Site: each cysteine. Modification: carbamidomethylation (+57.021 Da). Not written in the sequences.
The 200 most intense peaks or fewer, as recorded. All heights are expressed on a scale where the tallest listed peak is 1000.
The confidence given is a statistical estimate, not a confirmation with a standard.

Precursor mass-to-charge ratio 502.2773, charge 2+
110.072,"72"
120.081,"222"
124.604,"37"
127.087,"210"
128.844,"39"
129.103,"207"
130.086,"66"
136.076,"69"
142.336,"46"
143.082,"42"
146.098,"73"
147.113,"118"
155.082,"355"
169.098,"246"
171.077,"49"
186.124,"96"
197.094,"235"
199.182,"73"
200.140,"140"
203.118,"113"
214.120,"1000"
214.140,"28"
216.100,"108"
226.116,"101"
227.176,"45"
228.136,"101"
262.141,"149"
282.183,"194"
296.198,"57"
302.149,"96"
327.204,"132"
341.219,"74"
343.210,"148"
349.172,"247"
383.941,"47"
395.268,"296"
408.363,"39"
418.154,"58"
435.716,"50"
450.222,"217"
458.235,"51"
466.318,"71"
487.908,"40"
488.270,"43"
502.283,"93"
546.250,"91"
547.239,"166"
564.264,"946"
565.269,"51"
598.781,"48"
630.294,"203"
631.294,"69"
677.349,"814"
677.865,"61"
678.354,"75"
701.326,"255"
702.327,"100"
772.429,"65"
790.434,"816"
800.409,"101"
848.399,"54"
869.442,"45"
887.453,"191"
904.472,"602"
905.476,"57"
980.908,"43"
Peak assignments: 147.113 y1, 262.141 y2, 349.172 y3, 450.222 y4, 564.264 y5, 677.349 y6, 790.434 y7, 904.472 y8, 214.120 b2, 327.204 b3, 129.103 y1-H2O, 130.086 y1-NH3, 546.250 y5-H2O, 547.239 y5-NH3, 772.429 y7-H2O, 887.453 y8-NH3, 197.094 b2-NH3, 186.124 a2, 199.182 int LI-CO, 200.140 int NL-CO, 216.100 int NT, 227.176 int LI, 228.136 int NL, 341.219 int NLI, 565.269 y5 13C, 678.354 y6 13C, 905.476 y8 13C
Peptide candidates:
  VNLINTSDK - secure
Modifications: none; Molecular formula: C42H74N12O16; Mass error: +5.4 ppm; Source protein: Nebulin isoform X1 (NEB, A0ABM5F1Q5); Organism: Pogona vitticeps

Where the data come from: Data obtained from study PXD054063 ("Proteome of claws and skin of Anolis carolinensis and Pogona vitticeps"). The study covers Anolis carolinensis and Pogona vitticeps. The study tests whether genes linked to claws (hair keratin homologs and epidermal differentiation complex genes EDYM1 and EDCCs) are expressed as proteins in lizard claws. Claws or claw-bearing toes and skin of the green anole and bearded dragon were compared by shotgun proteomics. Proteins were cut into peptides with trypsin. The instrument was Orbitrap Exploris 480, and the fragmentation method was HCD.